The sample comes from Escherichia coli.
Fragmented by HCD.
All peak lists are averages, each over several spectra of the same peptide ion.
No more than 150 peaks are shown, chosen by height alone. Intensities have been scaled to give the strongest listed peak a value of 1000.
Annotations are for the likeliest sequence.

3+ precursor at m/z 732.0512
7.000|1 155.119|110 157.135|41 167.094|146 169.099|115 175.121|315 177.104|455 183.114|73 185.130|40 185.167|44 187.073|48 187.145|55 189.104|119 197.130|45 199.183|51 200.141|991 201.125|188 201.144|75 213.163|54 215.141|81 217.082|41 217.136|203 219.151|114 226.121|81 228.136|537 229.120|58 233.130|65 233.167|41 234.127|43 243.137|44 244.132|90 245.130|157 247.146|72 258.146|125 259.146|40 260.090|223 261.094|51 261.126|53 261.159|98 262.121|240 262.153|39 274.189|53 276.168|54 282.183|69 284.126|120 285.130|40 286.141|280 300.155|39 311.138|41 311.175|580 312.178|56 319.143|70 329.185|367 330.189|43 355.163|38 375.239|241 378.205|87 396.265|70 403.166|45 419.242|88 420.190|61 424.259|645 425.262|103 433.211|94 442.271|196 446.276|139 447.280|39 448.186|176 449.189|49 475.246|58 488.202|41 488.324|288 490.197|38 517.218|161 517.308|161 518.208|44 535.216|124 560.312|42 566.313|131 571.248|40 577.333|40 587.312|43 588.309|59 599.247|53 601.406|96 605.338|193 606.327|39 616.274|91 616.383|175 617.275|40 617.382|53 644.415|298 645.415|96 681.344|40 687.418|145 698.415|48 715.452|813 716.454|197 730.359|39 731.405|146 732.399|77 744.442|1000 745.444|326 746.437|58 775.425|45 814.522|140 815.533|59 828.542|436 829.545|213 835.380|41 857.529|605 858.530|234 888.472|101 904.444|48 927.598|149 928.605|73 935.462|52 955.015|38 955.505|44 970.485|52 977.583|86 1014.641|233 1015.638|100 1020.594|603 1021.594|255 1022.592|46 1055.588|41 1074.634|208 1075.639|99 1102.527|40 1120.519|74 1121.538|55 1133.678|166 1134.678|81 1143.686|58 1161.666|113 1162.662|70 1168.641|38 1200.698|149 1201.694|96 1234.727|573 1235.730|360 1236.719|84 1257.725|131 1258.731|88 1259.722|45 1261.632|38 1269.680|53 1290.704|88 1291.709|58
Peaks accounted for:
mz,ion
175.121,y1 +R
276.168,y2 +T
375.239,y3 +V
488.324,y4 +I
601.406,y5 +L
715.452,y6 +N
814.522,y7 +V
977.583,y8 +Y
1074.634,y9 +P
1161.666,y10 +S
1290.704,y11 +E
955.015,y16^2+
286.141,b3 +DGI
433.211,b4 +F
904.444,b8
1120.519,b10 +ES
259.146,y2-NH3
698.415,y6-NH3
1102.527,b10-H2O
258.146,a3
716.454,y6 isotope
815.533,y7 isotope
955.505,y16^2+ isotope
1075.639,y9 isotope
1121.538,b10 isotope
1162.662,y10 isotope
1291.709,y11 isotope
Sequence: DGIFVEDKESPYVNLIVTR, 0.80 or DGIFVEDKD(+14.02)SPYVNLIVTR, 0.05